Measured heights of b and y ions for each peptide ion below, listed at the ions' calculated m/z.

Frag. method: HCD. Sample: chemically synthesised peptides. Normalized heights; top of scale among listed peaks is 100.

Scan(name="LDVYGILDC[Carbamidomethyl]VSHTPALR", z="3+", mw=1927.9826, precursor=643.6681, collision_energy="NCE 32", Mz=[175.119, 229.118, 288.203, 328.187, 347.703, 359.240, 391.219, 440.754, 456.293, 491.250, 520.769, 548.271, 557.341, 578.282, 634.824, 661.356, 691.366, 694.399, 719.877, 781.432, 801.409, 821.401, 850.943, 880.500, 908.457, 1040.531, 1155.557, 1268.642, 1438.747], ab=[15, 82, 2, 37, 2, 3, 3, 2, 56, 1, 23, 6, 29, 28, 67, 2, 21, 23, 100, 56, 71, 1, 14, 15, 11, 16, 26, 14, 3], assignment=["y1", "b2", "y2", "b3", "y6++", "y3", "y7++", "y8++", "y4", "b4", "y9++", "b5", "y5", "y10++", "y11++", "b6", "y12++", "y6", "y13++", "y7", "y14++", "b15++", "y15++", "y8", "y16++", "y9", "y10", "y11", "y13"])

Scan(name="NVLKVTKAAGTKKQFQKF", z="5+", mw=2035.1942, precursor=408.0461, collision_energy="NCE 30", Mz=[166.086, 214.119, 294.181, 371.213, 394.893, 413.235, 418.572, 447.286, 461.270, 477.282, 494.952, 527.806, 527.975, 556.317, 569.308, 570.674, 591.835, 608.368, 627.354, 691.401, 697.367, 741.925, 791.459, 825.462], ab=[100, 16, 43, 5, 8, 10, 13, 10, 21, 16, 29, 9, 47, 43, 14, 37, 51, 23, 64, 20, 9, 24, 15, 9], assignment=["y1", "b2", "y2", "y9+++", "y10+++", "y6++", "y11+++", "b13+++", "y12+++", "y7++", "y13+++", "y8++", "y14+++", "y9++", "y4", "y15+++", "y10++", "y16+++", "y11++", "y12++", "y5", "y13++", "y14++", "y6"])

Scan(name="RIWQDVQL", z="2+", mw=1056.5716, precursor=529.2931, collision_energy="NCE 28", Mz=[132.102, 260.160, 292.669, 350.182, 359.229, 399.716, 456.272, 584.330, 699.357, 798.426, 926.484], ab=[16, 35, 4, 12, 15, 3, 10, 13, 100, 63, 23], assignment=["y1", "y2", "b4++", "b5++", "y3", "b6++", "b3", "b4", "b5", "b6", "b7"])

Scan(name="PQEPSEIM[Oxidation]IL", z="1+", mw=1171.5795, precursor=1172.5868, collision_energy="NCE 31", Mz=[226.119, 355.161, 392.221, 452.214, 505.305, 539.246, 668.289, 781.373, 818.433, 928.408, 947.475, 1041.492], ab=[31, 100, 13, 11, 5, 14, 59, 47, 54, 36, 6, 15], assignment=["b2", "b3", "y3", "b4", "y4", "b5", "b6", "b7", "y7", "b8", "y8", "b9"])

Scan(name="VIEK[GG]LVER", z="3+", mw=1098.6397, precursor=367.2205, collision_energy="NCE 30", Mz=[175.119, 213.160, 304.162, 342.202, 379.730, 403.230, 500.793, 516.314, 584.340, 758.452, 887.495], ab=[44, 23, 57, 4, 5, 88, 3, 100, 2, 19, 16], assignment=["y1", "b2", "y2", "b3", "y5++", "y3", "y7++", "y4", "b4", "y5", "y6"])

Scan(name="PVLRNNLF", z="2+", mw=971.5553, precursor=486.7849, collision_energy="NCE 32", Mz=[166.086, 197.128, 279.170, 290.682, 347.703, 404.245, 466.314, 580.357, 663.357, 694.399, 776.441, 807.484, 875.510], ab=[80, 21, 3, 5, 49, 7, 5, 7, 11, 100, 79, 14, 43], assignment=["y1", "b2", "y2", "b5++", "b6++", "b7++", "b4", "b5", "y5", "b6", "y6", "b7", "y7"])

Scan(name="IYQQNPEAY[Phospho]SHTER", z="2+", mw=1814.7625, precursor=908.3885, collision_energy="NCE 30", Mz=[277.155, 405.213, 533.272, 542.268, 585.235, 629.300, 647.315, 770.315, 851.846, 872.330, 943.367, 1072.410, 1169.462, 1283.505], ab=[9, 16, 3, 4, 12, 14, 9, 4, 3, 13, 17, 4, 100, 29], assignment=["b2", "b3", "b4", "y4", "y9++", "y5", "b5", "y12++", "y13++", "y6", "y7", "y8", "y9", "y10"])

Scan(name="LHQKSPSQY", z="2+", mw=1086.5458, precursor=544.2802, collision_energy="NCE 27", Mz=[182.081, 251.150, 310.140, 379.209, 453.743, 487.738, 494.225, 581.257, 709.352, 778.421, 837.410], ab=[7, 91, 7, 10, 41, 77, 15, 12, 21, 12, 100], assignment=["y1", "b2", "y2", "b3", "b8++", "y8++", "y4", "y5", "y6", "b7", "y7"])

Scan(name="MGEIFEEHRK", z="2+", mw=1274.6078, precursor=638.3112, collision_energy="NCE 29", Mz=[147.113, 189.069, 303.214, 318.112, 423.217, 431.196, 440.273, 479.759, 544.280, 565.258, 569.315, 572.791, 698.358, 845.426, 958.510, 1087.553, 1144.575], ab=[4, 22, 11, 93, 15, 15, 30, 30, 15, 7, 22, 44, 44, 100, 26, 7, 19], assignment=["y1", "b2", "y2", "b3", "y6++", "b4", "y3", "y7++", "y8++", "b9++", "y4", "y9++", "y5", "y6", "y7", "y8", "y9"])

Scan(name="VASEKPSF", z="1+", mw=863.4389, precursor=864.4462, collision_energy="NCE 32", Mz=[166.086, 171.113, 253.118, 258.145, 350.171, 387.187, 478.266, 515.282, 607.309, 612.335, 694.341, 699.367, 765.378], ab=[2, 72, 13, 100, 80, 73, 55, 35, 7, 22, 13, 8, 5], assignment=["y1", "b2", "y2", "b3", "y3", "b4", "y4", "b5", "y5", "b6", "y6", "b7", "y7"])

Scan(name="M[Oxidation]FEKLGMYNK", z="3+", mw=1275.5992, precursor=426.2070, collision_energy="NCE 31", Mz=[147.113, 261.156, 295.111, 424.154, 424.219, 427.234, 491.755, 555.260, 565.289, 612.281, 722.354, 725.365, 853.460], ab=[54, 67, 15, 8, 79, 18, 5, 28, 15, 100, 3, 44, 13], assignment=["y1", "y2", "b2", "b3", "y3", "y7++", "y8++", "y4", "y9++", "y5", "b6", "y6", "y7"])

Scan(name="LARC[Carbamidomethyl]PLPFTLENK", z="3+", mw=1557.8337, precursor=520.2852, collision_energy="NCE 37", Mz=[147.113, 185.128, 251.134, 261.156, 299.660, 341.230, 356.202, 390.198, 404.729, 424.729, 501.260, 503.282, 598.313, 604.330, 711.397, 751.398, 848.451, 955.518], ab=[14, 5, 28, 36, 84, 24, 7, 17, 1, 10, 100, 23, 20, 42, 49, 27, 75, 1], assignment=["y1", "b2", "b4++", "y2", "b5++", "b3", "b6++", "y3", "b7++", "y7++", "b4", "y4", "b5", "y5", "b6", "y6", "y7", "b8"])

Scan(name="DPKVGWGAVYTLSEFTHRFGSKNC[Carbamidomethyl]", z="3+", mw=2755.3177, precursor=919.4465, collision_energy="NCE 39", Mz=[179.048, 213.087, 293.091, 341.182, 342.179, 421.186, 440.250, 497.272, 508.218, 553.762, 565.240, 683.351, 712.308, 735.333, 811.410, 868.409, 910.478, 923.931, 973.465, 1005.468, 1037.494, 1106.516, 1130.534, 1208.579, 1253.584, 1382.627, 1469.659, 1582.743, 1683.791, 1846.854], ab=[97, 60, 34, 72, 11, 14, 59, 17, 9, 9, 12, 14, 23, 15, 18, 51, 23, 18, 12, 60, 20, 45, 10, 10, 58, 30, 100, 35, 40, 29], assignment=["y1", "b2", "y2", "b3", "b6++", "y3", "b4", "b5", "y4", "y9++", "y5", "b6", "y6", "y12++", "b8", "y7", "b9", "y15++", "y16++", "y8", "y18++", "y9", "y19++", "y21++", "y10", "y11", "y12", "y13", "y14", "y15"])

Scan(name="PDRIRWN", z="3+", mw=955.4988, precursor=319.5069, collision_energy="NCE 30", Mz=[133.061, 185.098, 213.087, 319.140, 319.690, 369.188, 372.717, 430.230, 475.241, 482.272, 588.325], ab=[10, 2, 4, 100, 19, 5, 24, 49, 4, 1, 6], assignment=["y1", "b3++", "b2", "y2", "b5++", "b3", "y5++", "y6++", "y3", "b4", "y4"])